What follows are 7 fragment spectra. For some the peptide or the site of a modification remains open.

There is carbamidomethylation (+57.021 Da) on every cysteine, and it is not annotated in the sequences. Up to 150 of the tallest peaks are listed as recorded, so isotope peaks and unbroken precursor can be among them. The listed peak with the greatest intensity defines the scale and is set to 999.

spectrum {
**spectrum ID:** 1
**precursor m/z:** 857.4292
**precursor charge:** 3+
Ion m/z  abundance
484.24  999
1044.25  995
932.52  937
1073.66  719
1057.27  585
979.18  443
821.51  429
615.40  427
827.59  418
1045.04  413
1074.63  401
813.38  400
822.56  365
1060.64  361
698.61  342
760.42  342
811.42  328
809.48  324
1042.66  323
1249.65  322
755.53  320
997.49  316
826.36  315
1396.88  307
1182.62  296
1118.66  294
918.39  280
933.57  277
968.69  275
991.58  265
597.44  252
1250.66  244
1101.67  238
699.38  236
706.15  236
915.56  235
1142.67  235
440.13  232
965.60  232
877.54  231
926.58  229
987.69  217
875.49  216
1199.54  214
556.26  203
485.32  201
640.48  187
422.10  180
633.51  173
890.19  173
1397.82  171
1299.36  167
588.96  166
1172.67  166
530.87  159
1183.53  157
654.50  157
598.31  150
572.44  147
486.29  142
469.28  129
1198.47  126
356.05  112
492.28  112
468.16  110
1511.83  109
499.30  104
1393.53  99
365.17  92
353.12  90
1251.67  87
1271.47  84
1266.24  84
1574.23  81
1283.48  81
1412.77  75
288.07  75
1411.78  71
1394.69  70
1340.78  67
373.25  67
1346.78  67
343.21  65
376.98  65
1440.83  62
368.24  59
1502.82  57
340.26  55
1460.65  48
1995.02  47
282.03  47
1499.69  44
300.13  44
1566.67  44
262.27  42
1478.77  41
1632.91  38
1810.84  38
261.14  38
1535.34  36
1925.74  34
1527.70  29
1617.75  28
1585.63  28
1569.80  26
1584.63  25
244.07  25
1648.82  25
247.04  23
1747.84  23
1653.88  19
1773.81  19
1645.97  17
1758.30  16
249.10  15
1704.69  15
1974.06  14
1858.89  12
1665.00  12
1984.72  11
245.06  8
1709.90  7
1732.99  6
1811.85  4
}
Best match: [Delta:H(2)C(2)]-AGDSTPEELANATQVQGDYLPIVR (0.65); else something else (0.35)
Measured neutral mass: 2569.266 Da
Annotated peaks:
- 484.24: y4
- 597.44: y5
- 760.42: y6
- 875.49: y7
- 932.52: y8
- 1060.64: y9
- 530.87: y9²⁺
- 1057.27: y19²⁺
- 813.38: b8
- 926.58: b9
- 997.49: b10
- 499.30: b10²⁺
- 556.26: b11²⁺
- 1182.62: b12
- 1283.48: b13
- 1411.78: b14
- 1810.84: b18
- 987.69: b19²⁺
- 1044.25: b20²⁺
- 1198.47: b23²⁺
- 915.56: y8-NH3
- 440.13: b5-H2O
- 633.51: b13-H2O²⁺
- 485.32: y4+i
- 933.57: y8+i
- 1183.53: b12+i
- 1412.77: b14+i
- 1811.85: b18+i

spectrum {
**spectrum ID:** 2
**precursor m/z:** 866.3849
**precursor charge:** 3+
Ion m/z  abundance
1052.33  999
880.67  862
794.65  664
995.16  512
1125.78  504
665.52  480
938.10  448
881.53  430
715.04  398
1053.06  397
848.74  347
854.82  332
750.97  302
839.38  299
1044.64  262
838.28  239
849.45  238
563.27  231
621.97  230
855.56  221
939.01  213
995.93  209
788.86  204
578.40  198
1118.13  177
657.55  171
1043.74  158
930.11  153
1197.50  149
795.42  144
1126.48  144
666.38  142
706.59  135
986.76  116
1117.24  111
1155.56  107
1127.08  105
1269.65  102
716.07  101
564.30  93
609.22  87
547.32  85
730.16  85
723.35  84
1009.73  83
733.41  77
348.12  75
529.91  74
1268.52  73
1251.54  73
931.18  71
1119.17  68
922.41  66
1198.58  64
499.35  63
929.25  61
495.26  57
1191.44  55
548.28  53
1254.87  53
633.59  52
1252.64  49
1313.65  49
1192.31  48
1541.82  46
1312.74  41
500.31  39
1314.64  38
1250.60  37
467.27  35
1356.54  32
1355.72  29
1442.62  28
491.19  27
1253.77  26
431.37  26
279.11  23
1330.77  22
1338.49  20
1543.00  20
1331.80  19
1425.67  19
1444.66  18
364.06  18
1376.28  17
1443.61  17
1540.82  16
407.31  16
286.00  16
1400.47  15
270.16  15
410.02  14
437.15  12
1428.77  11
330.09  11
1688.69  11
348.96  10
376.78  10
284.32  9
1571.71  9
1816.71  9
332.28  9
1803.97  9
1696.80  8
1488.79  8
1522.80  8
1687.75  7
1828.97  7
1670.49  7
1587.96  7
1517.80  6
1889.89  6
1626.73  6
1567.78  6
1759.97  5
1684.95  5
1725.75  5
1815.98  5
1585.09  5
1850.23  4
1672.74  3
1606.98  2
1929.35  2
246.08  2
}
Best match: TDMFNNDPSFVSSPHSTGIPGSM[Oxidation]R (0.90); else TDMFNNDPSFVSSPHSTGIP[Oxidation]GSMR (0.05)
The site of the modification is ambiguous.
Chemical formula: C109H165N31O39S2 | Theoretical neutral mass: 2596.1322 Da | Precursor error: +0.2 ppm | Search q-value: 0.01 | Measured neutral mass: 2596.133 Da
Annotated peaks (top candidate):
- 563.27: y5
- 733.41: y7
- 529.91: y10²⁺
- 1155.56: y11
- 578.40: y11²⁺
- 621.97: y12²⁺
- 665.52: y13²⁺
- 715.04: y14²⁺
- 880.67: y17²⁺
- 938.10: y18²⁺
- 995.16: y19²⁺
- 1052.33: y20²⁺
- 1125.78: y21²⁺
- 750.97: y21³⁺
- 794.65: y22³⁺
- 348.12: b3
- 495.26: b4
- 609.22: b5
- 723.35: b6
- 838.28: b7
- 1268.52: b11
- 1355.72: b12
- 1442.62: b13
- 1250.60: b11-H2O
- 1251.54: b11-NH3
- 1338.49: b12-NH3
- 467.27: a4
- 564.30: y5+i
- 1252.64: b11-NH3+i
- 1443.61: b13+i

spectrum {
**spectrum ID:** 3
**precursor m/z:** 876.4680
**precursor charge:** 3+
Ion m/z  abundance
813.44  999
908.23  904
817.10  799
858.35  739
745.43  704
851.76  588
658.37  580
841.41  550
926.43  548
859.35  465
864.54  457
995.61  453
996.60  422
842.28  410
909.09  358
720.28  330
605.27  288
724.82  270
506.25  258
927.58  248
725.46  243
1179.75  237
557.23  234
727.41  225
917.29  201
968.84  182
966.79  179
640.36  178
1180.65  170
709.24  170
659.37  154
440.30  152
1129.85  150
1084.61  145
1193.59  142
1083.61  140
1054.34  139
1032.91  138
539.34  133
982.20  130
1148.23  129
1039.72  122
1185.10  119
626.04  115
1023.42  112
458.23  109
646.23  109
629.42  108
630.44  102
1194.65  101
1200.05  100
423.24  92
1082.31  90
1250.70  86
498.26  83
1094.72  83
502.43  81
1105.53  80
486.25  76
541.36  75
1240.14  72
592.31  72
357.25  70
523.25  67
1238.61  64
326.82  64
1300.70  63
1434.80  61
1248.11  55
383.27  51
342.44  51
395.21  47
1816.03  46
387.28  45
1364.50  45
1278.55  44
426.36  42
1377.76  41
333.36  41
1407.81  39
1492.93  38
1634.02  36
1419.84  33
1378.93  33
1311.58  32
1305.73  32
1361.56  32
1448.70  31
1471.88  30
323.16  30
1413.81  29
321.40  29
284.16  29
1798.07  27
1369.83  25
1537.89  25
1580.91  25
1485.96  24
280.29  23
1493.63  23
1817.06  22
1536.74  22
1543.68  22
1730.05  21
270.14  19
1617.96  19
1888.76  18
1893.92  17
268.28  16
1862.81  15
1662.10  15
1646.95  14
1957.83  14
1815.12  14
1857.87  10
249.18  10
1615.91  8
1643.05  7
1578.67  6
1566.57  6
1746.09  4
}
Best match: RPS[Formyl]ANGTGILPSPTGPGILPSPAQGTR (0.10); else [Formyl]-RPSANGTGILPSPTGPGILPSPAQGTR (0.10); else [Formyl]-RPSANGTGLLPSPTGPGILPSPAQGTR (0.10); else RPSANGT[Formyl]GILPSPTGPGILPSPAQGTR (0.05); else something else (0.65)
Measured neutral mass: 2626.382 Da
Annotated peaks (top candidate):
- 333.36: y3
- 629.42: y6
- 813.44: y8
- 926.43: y9
- 1039.72: y10
- 1193.59: y12
- 1250.70: y13
- 626.04: y13²⁺
- 1448.70: y15
- 724.82: y15²⁺
- 817.10: y17²⁺
- 1746.09: y18
- 1094.72: y23²⁺
- 440.30: b4
- 995.61: b10
- 498.26: b10²⁺
- 1179.75: b12
- 1377.76: b14
- 1434.80: b15
- 851.76: b18²⁺
- 1815.12: b19
- 908.23: b19²⁺
- 1148.23: b24²⁺
- 423.24: b4-NH3
- 1798.07: b19-NH3
- 864.54: b9-H2O or y18-H2O²⁺
- 927.58: y9+i
- 1180.65: b12+i
- 1194.65: y12+i
- 1378.93: b14+i

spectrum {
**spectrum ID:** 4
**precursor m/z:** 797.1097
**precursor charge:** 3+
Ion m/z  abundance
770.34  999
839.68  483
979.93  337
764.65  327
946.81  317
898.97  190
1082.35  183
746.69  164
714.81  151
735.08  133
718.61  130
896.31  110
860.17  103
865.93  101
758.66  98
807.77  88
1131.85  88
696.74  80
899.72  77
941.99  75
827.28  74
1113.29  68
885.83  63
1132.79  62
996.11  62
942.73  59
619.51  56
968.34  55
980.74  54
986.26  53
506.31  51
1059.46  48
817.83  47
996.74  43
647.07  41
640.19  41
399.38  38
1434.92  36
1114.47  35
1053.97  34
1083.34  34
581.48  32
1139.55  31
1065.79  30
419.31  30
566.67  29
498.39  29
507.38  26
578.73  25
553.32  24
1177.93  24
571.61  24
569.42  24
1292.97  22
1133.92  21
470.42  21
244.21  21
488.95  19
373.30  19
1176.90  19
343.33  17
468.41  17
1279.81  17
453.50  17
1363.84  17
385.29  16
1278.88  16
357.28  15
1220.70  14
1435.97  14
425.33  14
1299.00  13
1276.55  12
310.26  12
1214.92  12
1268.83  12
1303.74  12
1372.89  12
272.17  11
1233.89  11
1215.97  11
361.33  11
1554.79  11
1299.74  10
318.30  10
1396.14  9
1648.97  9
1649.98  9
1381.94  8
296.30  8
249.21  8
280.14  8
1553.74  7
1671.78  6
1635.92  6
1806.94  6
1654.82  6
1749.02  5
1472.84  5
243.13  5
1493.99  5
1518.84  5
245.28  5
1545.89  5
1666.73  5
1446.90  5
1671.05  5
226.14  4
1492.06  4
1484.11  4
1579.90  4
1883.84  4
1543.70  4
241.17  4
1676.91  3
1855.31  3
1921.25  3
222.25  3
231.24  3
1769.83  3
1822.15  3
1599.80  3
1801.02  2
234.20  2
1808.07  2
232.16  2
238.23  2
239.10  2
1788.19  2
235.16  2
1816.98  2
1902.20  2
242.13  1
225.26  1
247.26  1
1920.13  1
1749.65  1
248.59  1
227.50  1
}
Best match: LLGDVTIAN[Deamidated]GGVM[Oxidation]PNIHSLLLPK (0.45); else LLGDVTIANGGVM[Oxidation]PN[Deamidated]IHSLLLPK (0.35); else something else (0.20)
The site of the modification is ambiguous.
Measured neutral mass: 2388.307 Da
Annotated peaks (top candidate):
- 244.21: y2
- 807.77: y7
- 1131.85: y10
- 640.19: y11²⁺
- 1434.92: y13
- 746.69: y14²⁺
- 839.68: y16²⁺
- 896.31: y17²⁺
- 946.81: y18²⁺
- 996.11: y19²⁺
- 1053.97: y20²⁺
- 1082.35: y21²⁺
- 399.38: b4
- 898.97: b9
- 581.48: b6-H2O
- 1113.29: b22-H2O²⁺
- 571.61: a6
- 1132.79: y10+i
- 1435.97: y13+i

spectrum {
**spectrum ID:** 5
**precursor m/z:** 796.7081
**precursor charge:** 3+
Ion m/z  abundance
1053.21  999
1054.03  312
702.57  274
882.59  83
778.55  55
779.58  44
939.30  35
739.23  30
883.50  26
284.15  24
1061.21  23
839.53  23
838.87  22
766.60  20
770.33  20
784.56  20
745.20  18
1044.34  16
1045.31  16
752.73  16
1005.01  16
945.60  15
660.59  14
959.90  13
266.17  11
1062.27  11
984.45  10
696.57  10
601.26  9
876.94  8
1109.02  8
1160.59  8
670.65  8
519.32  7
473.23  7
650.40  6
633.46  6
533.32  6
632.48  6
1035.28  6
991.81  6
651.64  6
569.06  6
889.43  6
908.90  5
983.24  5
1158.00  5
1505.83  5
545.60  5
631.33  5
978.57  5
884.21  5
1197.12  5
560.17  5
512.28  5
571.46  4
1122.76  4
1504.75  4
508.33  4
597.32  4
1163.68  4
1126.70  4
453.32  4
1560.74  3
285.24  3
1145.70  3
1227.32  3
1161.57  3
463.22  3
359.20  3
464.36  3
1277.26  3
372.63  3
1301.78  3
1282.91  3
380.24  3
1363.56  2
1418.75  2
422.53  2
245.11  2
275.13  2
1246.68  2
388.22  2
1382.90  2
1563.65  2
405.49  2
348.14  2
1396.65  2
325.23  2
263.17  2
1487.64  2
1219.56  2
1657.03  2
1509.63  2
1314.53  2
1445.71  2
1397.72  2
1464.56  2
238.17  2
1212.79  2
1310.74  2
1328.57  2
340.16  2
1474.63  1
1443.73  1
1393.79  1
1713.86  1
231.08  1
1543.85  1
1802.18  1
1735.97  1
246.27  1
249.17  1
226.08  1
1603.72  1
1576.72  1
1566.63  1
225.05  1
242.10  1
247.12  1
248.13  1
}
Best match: [Acetyl]-LQPMISGDGQGTTDGEVDKNQR (0.35); else something else (0.65)
Measured neutral mass: 2387.102 Da
Annotated peaks:
- 838.87: y16²⁺
- 882.59: y17²⁺
- 939.30: y18²⁺
- 1053.21: y20²⁺
- 702.57: y20³⁺
- 284.15: b2
- 739.23: y21-H2O³⁺

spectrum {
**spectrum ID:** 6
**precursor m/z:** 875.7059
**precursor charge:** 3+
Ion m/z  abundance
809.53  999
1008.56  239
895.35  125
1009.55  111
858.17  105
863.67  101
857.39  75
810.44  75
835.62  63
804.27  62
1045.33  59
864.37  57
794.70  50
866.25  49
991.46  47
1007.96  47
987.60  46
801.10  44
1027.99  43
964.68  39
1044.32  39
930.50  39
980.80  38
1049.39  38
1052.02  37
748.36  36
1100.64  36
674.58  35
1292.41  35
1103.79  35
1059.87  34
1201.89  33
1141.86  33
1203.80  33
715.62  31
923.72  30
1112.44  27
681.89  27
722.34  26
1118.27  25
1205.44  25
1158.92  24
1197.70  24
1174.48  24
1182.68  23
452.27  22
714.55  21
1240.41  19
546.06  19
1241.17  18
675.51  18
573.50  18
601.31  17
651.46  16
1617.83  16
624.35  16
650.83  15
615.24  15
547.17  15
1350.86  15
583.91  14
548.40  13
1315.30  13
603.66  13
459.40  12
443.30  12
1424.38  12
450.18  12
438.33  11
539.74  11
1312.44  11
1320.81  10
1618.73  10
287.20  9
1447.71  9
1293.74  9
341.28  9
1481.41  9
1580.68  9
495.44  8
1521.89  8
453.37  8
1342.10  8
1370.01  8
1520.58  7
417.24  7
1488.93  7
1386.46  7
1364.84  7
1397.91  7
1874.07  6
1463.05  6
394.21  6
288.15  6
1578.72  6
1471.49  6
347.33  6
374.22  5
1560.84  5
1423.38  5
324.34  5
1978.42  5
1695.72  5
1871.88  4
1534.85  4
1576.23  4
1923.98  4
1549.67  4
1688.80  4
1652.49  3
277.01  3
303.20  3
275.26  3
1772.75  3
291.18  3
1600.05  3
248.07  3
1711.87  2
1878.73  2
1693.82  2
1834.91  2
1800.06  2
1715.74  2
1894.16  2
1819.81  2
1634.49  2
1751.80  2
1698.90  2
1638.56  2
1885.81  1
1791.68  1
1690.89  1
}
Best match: [Acetyl]-IMYSNDELPPEQDDTSFYSGM[Oxidation]K (0.85); else something else (0.15)
Chemical formula: C113H165N25O43S2 | Theoretical neutral mass: 2624.0935 Da | Precursor error: +0.9 ppm | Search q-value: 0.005 | Measured neutral mass: 2624.096 Da
Annotated peaks:
- 809.53: y14²⁺
- 866.25: y15²⁺
- 1045.33: y18²⁺
- 895.35: b7
- 1008.56: b8
- 991.46: b8-NH3
- 1009.55: b8+i

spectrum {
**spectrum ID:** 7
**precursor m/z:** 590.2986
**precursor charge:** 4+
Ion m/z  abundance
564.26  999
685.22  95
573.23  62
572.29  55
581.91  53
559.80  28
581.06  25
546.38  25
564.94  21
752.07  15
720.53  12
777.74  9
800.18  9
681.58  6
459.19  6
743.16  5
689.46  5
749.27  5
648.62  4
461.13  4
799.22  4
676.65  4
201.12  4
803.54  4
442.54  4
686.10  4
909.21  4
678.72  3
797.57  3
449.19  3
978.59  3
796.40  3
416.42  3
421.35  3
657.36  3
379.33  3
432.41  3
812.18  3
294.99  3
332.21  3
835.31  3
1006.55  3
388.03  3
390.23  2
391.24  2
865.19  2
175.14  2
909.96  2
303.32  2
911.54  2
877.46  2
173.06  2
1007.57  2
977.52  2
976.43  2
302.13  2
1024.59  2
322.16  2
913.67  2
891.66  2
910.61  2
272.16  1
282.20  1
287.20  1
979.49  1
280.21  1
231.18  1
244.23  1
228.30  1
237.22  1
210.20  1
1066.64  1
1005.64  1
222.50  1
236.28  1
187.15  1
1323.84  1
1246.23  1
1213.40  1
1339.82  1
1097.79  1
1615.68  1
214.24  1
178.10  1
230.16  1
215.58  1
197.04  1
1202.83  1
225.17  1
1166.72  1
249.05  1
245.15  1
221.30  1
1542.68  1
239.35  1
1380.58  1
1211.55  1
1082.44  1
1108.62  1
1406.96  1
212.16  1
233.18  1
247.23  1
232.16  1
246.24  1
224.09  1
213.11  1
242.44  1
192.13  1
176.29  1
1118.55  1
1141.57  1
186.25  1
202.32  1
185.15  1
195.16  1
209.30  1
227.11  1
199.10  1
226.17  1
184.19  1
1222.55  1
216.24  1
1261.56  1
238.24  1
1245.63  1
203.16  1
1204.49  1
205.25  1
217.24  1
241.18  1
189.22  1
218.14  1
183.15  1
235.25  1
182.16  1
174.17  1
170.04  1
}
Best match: LAM[Oxidation]Q[Deamidated]KSQNAELRSQFEGLYK (0.15); else LAM[Oxidation]QKSQ[Deamidated]NAELRSQFEGLYK (0.15); else LAM[Oxidation]QKSQN[Deamidated]AELRSQFEGLYK (0.15); else something else (0.55)
The site of the modification is ambiguous.
Measured neutral mass: 2357.165 Da
Annotated peaks (top candidate):
- 564.26: y9²⁺
- 559.80: b10²⁺
- 572.29: b5-NH3
- 685.22: y11²⁺ or b12-H2O²⁺

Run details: The sample was taken from Arabidopsis thaliana. Peptides were produced with trypsin as the protease. The mass spectrometer was LTQ Orbitrap Velos. Low-resolution MS/MS; allow 0.5 m/z on fragment masses.